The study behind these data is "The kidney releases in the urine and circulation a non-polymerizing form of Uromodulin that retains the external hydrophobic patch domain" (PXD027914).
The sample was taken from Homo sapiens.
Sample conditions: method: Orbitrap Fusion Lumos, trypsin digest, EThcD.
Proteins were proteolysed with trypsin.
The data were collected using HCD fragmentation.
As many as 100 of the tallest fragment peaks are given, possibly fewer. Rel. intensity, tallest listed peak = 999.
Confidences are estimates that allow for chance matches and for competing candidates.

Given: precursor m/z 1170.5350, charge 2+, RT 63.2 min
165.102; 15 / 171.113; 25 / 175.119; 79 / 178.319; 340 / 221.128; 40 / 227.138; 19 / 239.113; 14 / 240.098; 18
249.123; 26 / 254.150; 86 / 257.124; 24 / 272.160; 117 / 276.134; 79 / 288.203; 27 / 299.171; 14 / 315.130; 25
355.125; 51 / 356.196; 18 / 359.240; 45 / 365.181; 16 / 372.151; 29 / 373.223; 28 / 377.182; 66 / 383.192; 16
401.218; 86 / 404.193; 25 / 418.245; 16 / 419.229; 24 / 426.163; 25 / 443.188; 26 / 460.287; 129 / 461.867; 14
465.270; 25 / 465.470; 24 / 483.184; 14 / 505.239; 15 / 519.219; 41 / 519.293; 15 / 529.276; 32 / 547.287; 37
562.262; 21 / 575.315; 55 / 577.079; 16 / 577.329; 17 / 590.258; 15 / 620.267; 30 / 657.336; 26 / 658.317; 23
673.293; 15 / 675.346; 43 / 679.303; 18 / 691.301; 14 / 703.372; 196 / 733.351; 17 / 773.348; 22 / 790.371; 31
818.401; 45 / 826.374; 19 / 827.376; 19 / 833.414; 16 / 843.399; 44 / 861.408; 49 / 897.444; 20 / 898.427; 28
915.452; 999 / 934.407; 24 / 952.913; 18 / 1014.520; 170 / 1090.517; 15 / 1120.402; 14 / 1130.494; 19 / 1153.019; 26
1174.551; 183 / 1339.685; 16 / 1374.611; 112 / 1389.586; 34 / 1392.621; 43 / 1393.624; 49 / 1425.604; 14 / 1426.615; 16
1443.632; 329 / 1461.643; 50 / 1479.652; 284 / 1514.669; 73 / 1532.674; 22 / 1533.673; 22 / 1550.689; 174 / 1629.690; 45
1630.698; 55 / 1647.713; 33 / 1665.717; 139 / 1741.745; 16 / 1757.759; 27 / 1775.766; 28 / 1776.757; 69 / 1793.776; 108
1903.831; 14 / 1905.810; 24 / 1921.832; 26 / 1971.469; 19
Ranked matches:
  GLTFQQN(deam)ASSMC(cam)VPDQDTAIR [confident, 99%]
Modified residues: deamidation on N7 and carbamidomethylation on C12 | Monoisotopic mass: 2339.0522 Da | Bond coverage: 18 of 20 | Observed mass: 2339.055 Da | Stretches of unproven order: G1-L2, S10-M11
Labelled peaks: 175.119 [y1] | 288.203 [y2] | 359.240 [y3] | 460.287 [y4] | 575.315 [y5] | 703.372 [y6] | 818.401 [y7] | 915.452 [y8] | 1014.520 [y9] | 1174.551 [y10] | 1392.621 [y12] | 1479.652 [y13] | 1550.689 [y14] | 1665.717 [y15] | 1793.776 [y16] | 1921.832 [y17] | 171.113 [b2] | 272.160 [b3] | 419.229 [b4] | 547.287 [b5] | 675.346 [b6] | 790.371 [b7] | 861.408 [b8] | 1425.604 [b13] | 897.444 [y8-H2O] | 898.427 [y8-NH3] | 1374.611 [y12-H2O] | 1461.643 [y13-H2O] | 1532.674 [y14-H2O] | 1533.673 [y14-NH3] | 1647.713 [y15-H2O] | 1775.766 [y16-H2O] | 1776.757 [y16-NH3] | 1903.831 [y17-H2O] | 952.913 [y17-NH3 2+] | 254.150 [b3-H2O] | 401.218 [b4-H2O] | 529.276 [b5-H2O] | 657.336 [b6-H2O] | 658.317 [b6-NH3] | 773.348 [b7-NH3] | 843.399 [b8-H2O] | 519.293 [a5] | 833.414 [a8] | 221.128 [int. TF-CO] | 249.123 [int. TF] | 257.124 [int. QQ] | 276.134 [int. FQ] | 315.130 [int. QN(deam)A] | 372.151 [int. QQN(deam)] | 377.182 [int. TFQ] | 404.193 [int. FQQ] | 443.188 [int. QQN(deam)A] | 505.239 [int. TFQQ] | 519.219 [int. FQQN(deam)] | 1393.624 [y12 isotope] | 1426.615 [b13 isotope]